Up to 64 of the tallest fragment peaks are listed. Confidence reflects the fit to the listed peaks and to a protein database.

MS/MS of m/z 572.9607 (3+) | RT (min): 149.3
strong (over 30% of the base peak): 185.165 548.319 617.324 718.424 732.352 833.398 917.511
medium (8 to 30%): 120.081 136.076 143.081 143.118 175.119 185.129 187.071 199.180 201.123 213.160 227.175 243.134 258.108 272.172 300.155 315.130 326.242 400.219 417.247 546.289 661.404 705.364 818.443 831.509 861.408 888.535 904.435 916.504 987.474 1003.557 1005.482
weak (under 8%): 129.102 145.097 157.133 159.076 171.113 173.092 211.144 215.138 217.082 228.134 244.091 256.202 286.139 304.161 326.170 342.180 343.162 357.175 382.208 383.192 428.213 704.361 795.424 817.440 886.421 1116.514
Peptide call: LVLADAETATDAELER (99%)
Mods: none | Chemical formula: C72H121N19O29 | Precursor mass error: +1.5 ppm | Explained intensity: 37% | Cleavages seen: 11 of 15 | Observed mass: 1715.860 Da | Residues the ladder does not order: L1-V2, A4-E7
What each peak is: 175.119 [y(1)]; 304.161 [y(2)]; 417.247 [y(3)]; 546.289 [y(4)]; 617.324 [y(5)]; 732.352 [y(6)]; 833.398 [y(7)]; 904.435 [y(8)]; 1005.482 [y(9)]; 213.160 [b(2)]; 326.242 [b(3)]; 400.219 [y(3)-NH3]; 886.421 [y(8)-H2O]; 987.474 [y(9)-H2O]; 1116.514 [y(10)-H2O]; 795.424 [b(8)-H2O]; 185.165 [a(2)]; 258.108 [internal-ADA]; 300.155 [internal-LAD]

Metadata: Sample conditions: organism: Synechococcus; treatment: uninfected. Enzyme: trypsin. MS/MS on Q Exactive, fragmentation by HCD.